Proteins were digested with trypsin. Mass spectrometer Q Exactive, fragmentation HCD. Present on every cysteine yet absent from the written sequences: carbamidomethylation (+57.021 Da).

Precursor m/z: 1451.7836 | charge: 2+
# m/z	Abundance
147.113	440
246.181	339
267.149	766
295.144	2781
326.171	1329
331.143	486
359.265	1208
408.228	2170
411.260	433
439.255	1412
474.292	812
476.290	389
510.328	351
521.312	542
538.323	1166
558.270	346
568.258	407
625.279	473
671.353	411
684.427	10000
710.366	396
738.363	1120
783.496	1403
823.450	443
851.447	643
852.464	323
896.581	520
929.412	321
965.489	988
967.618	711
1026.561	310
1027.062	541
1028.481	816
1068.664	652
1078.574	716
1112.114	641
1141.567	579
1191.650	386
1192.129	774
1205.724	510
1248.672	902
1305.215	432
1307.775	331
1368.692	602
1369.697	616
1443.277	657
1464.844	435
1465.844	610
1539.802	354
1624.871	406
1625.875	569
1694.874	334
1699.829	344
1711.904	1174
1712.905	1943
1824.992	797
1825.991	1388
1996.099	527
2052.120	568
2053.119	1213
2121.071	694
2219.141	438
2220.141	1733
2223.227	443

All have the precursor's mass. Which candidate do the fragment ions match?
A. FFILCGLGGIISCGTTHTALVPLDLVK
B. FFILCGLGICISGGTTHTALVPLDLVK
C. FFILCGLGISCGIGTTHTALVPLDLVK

A, sequence FFILCGLGGIISCGTTHTALVPLDLVK. Matched b and y ions stand at 25 for A, 20 for B and 20 for C.

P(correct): 99%
Labelled peaks: y6 = 684.427; b2 = 295.144; b3 = 408.228; y16 13C = 1712.905; int PLDL = 439.255; y7 = 783.496; y17 13C = 1825.991; int PLD = 326.171; y20 13C = 2053.119; y3 = 359.265; y16 = 1711.904; int PLDLV = 538.323; b6 = 738.363; b9 = 965.489; y4 = 474.292; y17 = 1824.992; a2 = 267.149; b10 = 1078.574; y9 = 967.618; precursor-17(2+) = 1443.277; y10 = 1068.664; b7 = 851.447; y14 13C = 1465.844; y15 13C = 1625.875; y20 = 2052.120; b4 = 521.312; y20(2+) 13C = 1027.062; y8 = 896.581; y11 = 1205.724; int LCG = 331.143; a7 = 823.450; y1 = 147.113; b21 = 2219.141; y14 = 1464.844; y15 = 1624.871; a6 = 710.366; b11 = 1191.650; y2 = 246.181; y16-17 = 1694.874; y20(2+) = 1026.561